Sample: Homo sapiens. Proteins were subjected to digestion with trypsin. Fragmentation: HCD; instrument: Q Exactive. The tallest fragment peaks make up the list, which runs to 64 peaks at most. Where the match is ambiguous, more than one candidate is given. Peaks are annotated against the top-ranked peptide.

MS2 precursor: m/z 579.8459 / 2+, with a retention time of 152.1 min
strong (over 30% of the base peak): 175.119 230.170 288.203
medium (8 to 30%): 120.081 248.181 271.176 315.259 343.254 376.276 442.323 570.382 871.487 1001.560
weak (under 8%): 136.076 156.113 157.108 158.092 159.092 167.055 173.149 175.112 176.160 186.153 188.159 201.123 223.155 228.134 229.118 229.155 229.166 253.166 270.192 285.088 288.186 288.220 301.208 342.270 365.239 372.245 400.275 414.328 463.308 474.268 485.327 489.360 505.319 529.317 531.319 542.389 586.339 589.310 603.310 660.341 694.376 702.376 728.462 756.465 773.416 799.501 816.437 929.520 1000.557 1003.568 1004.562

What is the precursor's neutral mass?
The m/z less the proton mass (1.00728), all multiplied by 2, is 1157.677 Da.

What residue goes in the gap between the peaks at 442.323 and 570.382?
They sit 128.059 apart, and that matches glutamine (Q) (residue mass 128.059).

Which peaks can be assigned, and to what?
175.12 y1 | 288.20 y2 | 589.31 y4 | 816.44 y6 | 343.25 b1 | 442.32 b2 | 570.38 b3 | 756.47 b4 | 871.49 b5 | 157.11 y1-H2O | 158.09 y1-NH3 | 270.19 y2-H2O | 271.18 y2-NH3 | 315.26 a1 | 414.33 a2 | 542.39 a3 | 728.46 a4 | 201.12 DI-CO internal | 228.13 VQ internal | 229.12 DI internal | 159.09 imm W | 230.17 cleaved tag

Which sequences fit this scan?
[+229.1629]-IVQWDIR [98%]

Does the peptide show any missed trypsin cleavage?
No site was missed.